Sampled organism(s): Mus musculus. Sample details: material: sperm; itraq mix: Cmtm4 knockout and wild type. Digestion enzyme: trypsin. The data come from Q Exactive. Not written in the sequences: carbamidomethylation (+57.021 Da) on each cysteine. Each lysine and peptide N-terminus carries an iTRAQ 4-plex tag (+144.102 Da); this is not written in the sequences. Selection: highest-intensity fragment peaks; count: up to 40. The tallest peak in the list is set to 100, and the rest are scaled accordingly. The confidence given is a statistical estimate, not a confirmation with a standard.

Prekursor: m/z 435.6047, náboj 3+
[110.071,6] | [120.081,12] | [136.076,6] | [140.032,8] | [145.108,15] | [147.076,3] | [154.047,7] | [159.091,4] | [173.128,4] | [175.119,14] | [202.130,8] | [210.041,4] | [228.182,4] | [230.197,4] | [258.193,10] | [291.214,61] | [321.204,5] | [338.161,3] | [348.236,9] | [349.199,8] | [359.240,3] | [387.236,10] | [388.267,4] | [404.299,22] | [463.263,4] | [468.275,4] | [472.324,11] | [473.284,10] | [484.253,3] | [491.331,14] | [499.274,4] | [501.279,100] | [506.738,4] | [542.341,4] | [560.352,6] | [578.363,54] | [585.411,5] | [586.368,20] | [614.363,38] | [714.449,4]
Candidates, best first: {"LENIISSLK": "secure, 99%"}
PTMs: only the fixed ones
Precursor error: -2.5 ppm
Intensity explained: 71%
Bond coverage: 8 of 8
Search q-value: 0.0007
From protein: Intermembrane lipid transfer protein VPS13A (Vps13a, Q5H8C4)
Location: 1426-1434
Taxon: Mus musculus
Stretches of unproven order: none
Labelled peaks: 291.21 -> y1; 404.30 -> y2; 491.33 -> y3; 578.36 -> y4; 258.19 -> b1; 387.24 -> b2; 501.28 -> b3; 614.36 -> b4; 560.35 -> y4-H2O; 484.25 -> b3-NH3; 230.20 -> a1; 359.24 -> a2; 473.28 -> a3; 586.37 -> a4; 145.11 -> whole tag